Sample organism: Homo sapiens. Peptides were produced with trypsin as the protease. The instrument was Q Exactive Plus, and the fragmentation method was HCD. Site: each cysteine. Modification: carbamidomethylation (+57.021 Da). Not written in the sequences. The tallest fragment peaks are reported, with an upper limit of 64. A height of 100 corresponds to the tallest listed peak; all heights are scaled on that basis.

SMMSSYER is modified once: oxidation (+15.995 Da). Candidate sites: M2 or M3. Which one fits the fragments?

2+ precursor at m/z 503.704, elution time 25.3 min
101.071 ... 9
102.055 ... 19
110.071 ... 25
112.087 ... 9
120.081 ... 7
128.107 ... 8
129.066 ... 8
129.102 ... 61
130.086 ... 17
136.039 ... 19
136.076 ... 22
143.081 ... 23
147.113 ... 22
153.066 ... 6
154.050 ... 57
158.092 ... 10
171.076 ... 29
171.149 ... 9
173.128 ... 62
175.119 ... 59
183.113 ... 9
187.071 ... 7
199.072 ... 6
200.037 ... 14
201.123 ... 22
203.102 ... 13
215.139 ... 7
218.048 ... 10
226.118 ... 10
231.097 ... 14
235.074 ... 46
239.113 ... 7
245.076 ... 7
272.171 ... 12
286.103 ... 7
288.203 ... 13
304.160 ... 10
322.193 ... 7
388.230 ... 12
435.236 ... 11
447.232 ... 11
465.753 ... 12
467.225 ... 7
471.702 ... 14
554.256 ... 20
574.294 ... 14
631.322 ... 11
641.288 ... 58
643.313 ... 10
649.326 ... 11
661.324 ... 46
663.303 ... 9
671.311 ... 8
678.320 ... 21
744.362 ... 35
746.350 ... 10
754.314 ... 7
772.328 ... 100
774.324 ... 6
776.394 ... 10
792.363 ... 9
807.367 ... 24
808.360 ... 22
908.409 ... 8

The answer is M2, corresponding to SM[Oxidation]MSSYER. Judged by b2 at 235.074 and y6 at 772.328, the fit is to M2 and not to M3.

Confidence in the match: very strong, 99%
Identified fragments: 102.055 -> imm. E | 112.087 -> imm. R-NH3 | 136.076 -> imm. Y | 158.092 -> y1-NH3 | 171.076 -> b2-CH4SO | 175.119 -> y1 | 235.074 -> b2 | 304.160 -> y2 | 467.225 -> y3 | 471.702 -> precursor-CH4SO 2+ | 554.256 -> y4 | 641.288 -> y5 | 754.314 -> y6-H2O | 772.328 -> y6